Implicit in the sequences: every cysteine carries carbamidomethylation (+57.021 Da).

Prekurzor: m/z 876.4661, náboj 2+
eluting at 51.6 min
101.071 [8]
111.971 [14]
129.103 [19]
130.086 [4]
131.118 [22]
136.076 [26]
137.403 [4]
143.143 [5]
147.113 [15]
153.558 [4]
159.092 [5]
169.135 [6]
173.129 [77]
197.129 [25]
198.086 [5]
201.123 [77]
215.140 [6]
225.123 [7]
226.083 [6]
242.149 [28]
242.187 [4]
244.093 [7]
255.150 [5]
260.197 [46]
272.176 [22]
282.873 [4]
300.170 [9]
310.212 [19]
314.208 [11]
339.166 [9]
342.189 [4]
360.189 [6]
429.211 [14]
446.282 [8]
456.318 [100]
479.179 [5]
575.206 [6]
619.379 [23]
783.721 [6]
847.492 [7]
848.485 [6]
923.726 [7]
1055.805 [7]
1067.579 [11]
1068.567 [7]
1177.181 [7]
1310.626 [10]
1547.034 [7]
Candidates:
- TVLQNEGYEVYPVLK 99%
Mods: none; Elemental formula: C81H126N18O25; Mass error: +2.0 ppm; Intensity explained: 71%; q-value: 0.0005; Protein: Cobalt chelatase (cbiK, S5ZZG8); Position in protein: 230-244; Precursor neutral mass: 1750.918 Da; Order not shown by the fragments: T1-V2, Q4-E6, G7-Y8, E9-V10, P12-V13
Marked peaks:
101.07	imm Q
129.10	y1-H2O
130.09	y1-NH3
136.08	imm Y
147.11	y1
169.14	internal PV-CO
173.13	a2
197.13	internal PV
201.12	b2
226.08	internal NE-H2O
242.15	internal LQ
242.19	y2-H2O
244.09	internal NE
260.20	y2
310.21	internal PVL
314.21	b3
456.32	y4
479.18	internal EGYE
619.38	y5
847.49	y7
1067.58	y9

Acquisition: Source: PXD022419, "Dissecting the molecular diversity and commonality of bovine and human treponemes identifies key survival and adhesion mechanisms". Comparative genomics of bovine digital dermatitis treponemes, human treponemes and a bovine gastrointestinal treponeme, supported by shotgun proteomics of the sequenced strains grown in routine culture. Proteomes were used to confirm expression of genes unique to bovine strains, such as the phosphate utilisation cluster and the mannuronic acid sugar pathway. Sample conditions: organism: Treponema pedis; material: cell pellet. Cleavage enzyme: trypsin. Acquisition instrument: Q Exactive.